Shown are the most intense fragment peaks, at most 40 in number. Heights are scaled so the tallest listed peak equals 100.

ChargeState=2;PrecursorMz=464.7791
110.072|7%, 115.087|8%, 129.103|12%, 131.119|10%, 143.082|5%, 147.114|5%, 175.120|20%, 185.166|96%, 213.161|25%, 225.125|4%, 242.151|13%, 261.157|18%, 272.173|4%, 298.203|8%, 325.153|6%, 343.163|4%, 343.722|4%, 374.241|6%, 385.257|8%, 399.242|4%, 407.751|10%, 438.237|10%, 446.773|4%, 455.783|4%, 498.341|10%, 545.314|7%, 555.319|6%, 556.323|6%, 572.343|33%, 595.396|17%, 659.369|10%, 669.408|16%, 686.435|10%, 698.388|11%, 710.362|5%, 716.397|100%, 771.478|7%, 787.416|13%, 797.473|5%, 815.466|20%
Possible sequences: {"LVGSPTINK": "confident, 99%"}
Modified residues: none | Precursor error: +5.1 ppm | Share of listed intensity explained: 60% | Bond coverage: 7 of 8 | Protein: Anaerobic nitric oxide reductase flavorubredoxin (DEACI_1566, A0A8S0WYQ5) | Organism: Acididesulfobacillus acetoxydans | Observed mass: 927.544 Da | Termini: one end was not made by the enzyme | Order not shown by the fragments: P5-T6
Peak assignments:
| m/z | ion |
|---|---|
| 129.103 | y1-H2O |
| 147.114 | y1 |
| 185.166 | a2 |
| 213.161 | b2 |
| 261.157 | y2 |
| 343.163 | internal GSPT |
| 374.241 | y3 |
| 555.319 | b6 |
| 572.343 | y5 |
| 659.369 | y6 |
| 698.388 | y7-H2O |
| 716.397 | y7 |
| 815.466 | y8 |

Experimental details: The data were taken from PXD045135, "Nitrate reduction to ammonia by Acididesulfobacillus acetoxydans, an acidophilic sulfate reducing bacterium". The material is from Acididesulfobacillus acetoxydans. Sample details: strain: DSM 29876; material: cells; medium: anoxic basal medium with glycerol and yeast extract; time: mid-exponential phase; treatment: nitrate as electron acceptor (20 mM nitrate). The proteins underwent trypsin digestion. Instrument: Orbitrap Exploris 480, HCD.